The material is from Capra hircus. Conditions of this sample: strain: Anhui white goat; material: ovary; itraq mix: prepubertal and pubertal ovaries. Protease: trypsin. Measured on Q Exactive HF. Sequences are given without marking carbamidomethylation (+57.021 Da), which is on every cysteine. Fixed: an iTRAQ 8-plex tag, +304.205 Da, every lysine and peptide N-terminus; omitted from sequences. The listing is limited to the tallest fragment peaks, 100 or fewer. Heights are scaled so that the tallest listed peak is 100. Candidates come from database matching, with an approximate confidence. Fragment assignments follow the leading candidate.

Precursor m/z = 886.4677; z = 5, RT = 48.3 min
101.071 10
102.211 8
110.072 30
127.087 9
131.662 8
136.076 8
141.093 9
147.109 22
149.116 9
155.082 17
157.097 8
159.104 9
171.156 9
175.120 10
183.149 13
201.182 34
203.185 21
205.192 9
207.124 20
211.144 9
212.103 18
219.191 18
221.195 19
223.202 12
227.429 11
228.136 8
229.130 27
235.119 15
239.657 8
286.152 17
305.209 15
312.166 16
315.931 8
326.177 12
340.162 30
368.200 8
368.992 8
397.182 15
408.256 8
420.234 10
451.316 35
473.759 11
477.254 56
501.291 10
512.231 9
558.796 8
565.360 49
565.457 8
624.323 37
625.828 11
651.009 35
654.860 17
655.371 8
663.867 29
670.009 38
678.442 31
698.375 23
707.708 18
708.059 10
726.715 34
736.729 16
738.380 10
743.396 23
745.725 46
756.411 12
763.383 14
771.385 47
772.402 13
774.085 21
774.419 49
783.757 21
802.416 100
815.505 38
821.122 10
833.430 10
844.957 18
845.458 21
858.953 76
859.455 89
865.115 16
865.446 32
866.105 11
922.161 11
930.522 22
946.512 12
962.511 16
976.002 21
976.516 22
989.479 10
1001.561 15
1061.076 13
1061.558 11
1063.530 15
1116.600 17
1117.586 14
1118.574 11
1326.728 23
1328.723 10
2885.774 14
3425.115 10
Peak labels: 451.316 = y1; 565.360 = y2; 678.442 = y3; 815.505 = y4; 408.256 = y4²⁺; 930.522 = y5; 1001.561 = y6; 501.291 = y6²⁺; 1116.600 = y7; 558.796 = y7²⁺; 1326.728 = y9; 663.867 = y9²⁺; 756.411 = y11²⁺; 833.430 = y13²⁺; 477.254 = b2; 624.323 = b3; 771.385 = b4; 625.828 = b8²⁺; 738.380 = b10²⁺; 802.416 = b11²⁺; 858.953 = b12²⁺; 976.002 = b14²⁺; 651.009 = b14³⁺; 670.009 = b15³⁺; 1061.076 = b16²⁺; 707.708 = b16³⁺; 726.715 = b17³⁺; 745.725 = b18³⁺; 865.115 = b22³⁺; 654.860 = y9-H2O²⁺; 1117.586 = y20-NH3²⁺; 743.396 = a4; 127.087 = GP-CO internal; 155.082 = GP internal; 183.149 = LP-CO internal; 207.124 = PH-CO internal; 211.144 = LP internal; 212.103 = GPG internal; 228.136 = LN internal; 235.119 = PH internal; 286.152 = ER internal; 340.162 = PGGQ internal; 512.231 = PIDAN[+0.9840] internal; 101.071 = imm(Q); 110.072 = imm(H); 859.455 = b12²⁺ 13C; 865.446 = b22³⁺ 13C
Best hit: GDFFPPERPQQLPHGLGGIGMGLGPGGQPIDAN[+0.9840]HLNK (confident)
Chemical formula: C184[13C]14H307N55[15N]2O56S
Monoisotopic mass: 4427.3058 Da
Share of listed intensity explained: 63%
Bonds covered: 23 of 36
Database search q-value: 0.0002
Precursor neutral mass: 4427.302 Da